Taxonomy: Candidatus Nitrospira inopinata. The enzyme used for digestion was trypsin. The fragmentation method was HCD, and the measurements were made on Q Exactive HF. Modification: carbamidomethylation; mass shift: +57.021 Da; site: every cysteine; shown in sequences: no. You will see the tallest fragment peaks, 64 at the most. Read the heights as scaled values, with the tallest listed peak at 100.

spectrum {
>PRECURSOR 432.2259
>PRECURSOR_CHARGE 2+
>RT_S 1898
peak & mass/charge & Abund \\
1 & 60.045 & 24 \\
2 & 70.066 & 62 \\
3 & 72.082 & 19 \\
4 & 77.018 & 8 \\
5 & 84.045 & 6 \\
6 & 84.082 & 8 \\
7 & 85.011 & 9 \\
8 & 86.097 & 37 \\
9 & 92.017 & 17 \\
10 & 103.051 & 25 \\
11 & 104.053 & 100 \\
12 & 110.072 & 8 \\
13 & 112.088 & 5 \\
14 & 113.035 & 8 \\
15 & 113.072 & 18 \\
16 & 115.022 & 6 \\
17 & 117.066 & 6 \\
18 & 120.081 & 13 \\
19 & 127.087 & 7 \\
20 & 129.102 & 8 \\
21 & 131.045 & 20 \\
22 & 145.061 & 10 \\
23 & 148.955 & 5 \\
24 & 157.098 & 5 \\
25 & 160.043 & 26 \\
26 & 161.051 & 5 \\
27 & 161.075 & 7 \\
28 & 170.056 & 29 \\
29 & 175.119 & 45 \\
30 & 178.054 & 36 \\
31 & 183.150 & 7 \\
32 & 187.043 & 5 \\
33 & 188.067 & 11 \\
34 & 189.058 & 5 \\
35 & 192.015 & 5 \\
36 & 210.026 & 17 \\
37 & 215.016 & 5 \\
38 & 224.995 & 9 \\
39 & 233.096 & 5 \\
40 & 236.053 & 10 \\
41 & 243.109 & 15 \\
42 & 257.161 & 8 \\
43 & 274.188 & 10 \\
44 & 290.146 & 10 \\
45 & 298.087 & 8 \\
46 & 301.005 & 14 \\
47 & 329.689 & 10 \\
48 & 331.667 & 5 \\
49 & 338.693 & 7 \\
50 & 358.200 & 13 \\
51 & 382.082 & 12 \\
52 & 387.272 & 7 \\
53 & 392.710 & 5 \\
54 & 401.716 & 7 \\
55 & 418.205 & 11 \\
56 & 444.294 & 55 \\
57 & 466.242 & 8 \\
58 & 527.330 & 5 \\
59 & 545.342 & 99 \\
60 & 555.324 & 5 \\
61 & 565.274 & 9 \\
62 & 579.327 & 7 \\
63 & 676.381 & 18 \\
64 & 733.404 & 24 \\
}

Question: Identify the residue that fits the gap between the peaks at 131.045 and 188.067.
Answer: Taking the difference yields 57.022, in agreement with glycine (G), residue mass 57.021.

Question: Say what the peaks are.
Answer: y1 = 175.119; y2 = 274.188; y3 = 387.272; y4 = 444.294; y5 = 545.342; y6 = 676.381; y6^2 = 338.693; y7 = 733.404; b1 = 131.045; b2 = 188.067; y2-NH3 = 257.161; y5-H2O = 527.330; y6-H2O^2 = 329.689; y7-H2O^2 = 358.200; b2-H2O = 170.056; a1 = 103.051; internal-MT = 233.096; Imm-S = 60.045; Imm-V = 72.082; Imm-L/I = 86.097; Imm-M = 104.053; Imm-R-NH3 = 112.088

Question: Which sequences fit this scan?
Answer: (carb)-SGMTGLVR, probability 0.90

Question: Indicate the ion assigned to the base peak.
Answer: Ion Imm-M is the peak at m/z 104.053: the immonium ion of methionine.

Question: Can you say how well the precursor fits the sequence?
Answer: Referenced to the computed m/z of 432.2238, the error is +4.8 ppm.

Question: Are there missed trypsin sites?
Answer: It has none.